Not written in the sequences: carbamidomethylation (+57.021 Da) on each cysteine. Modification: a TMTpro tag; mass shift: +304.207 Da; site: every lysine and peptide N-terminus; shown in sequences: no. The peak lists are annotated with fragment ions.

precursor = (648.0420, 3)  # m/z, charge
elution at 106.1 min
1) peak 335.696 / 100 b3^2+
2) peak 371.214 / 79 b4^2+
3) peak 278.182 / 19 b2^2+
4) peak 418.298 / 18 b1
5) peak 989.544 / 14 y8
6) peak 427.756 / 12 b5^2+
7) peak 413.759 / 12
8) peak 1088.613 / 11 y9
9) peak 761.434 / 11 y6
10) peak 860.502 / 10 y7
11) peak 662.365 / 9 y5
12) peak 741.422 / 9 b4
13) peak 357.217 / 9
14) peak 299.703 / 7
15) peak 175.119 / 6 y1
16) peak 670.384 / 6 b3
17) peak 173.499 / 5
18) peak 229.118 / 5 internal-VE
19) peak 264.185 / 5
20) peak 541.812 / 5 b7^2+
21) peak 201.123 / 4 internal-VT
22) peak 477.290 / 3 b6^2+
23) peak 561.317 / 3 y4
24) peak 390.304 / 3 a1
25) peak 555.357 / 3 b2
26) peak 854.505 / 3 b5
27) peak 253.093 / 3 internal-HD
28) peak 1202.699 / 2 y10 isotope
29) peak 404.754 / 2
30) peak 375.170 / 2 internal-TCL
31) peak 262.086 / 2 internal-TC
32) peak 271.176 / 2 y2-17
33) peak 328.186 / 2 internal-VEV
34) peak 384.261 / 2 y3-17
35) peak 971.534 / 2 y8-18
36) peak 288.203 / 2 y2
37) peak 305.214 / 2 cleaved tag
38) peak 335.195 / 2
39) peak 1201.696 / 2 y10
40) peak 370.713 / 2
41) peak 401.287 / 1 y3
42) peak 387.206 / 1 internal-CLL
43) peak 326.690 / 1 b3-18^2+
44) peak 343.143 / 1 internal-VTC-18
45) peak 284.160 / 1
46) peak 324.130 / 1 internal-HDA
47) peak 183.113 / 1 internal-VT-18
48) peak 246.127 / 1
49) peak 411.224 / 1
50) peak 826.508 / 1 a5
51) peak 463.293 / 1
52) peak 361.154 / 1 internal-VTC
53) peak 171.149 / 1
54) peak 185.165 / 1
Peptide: LHDAIVEVVTCLLR (secure, 99%)
Mods: only the fixed ones | Explained intensity: 88% | Bonds covered: 13 of 13 | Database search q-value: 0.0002 | Species: Rattus norvegicus | Precursor neutral mass: 1941.104 Da

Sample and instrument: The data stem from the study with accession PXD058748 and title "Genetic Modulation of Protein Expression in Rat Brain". organism=Rattus norvegicus. The sample: material: whole brain. The peptides come from proteins digested with trypsin. How were the spectra acquired? On Orbitrap Fusion, using HCD.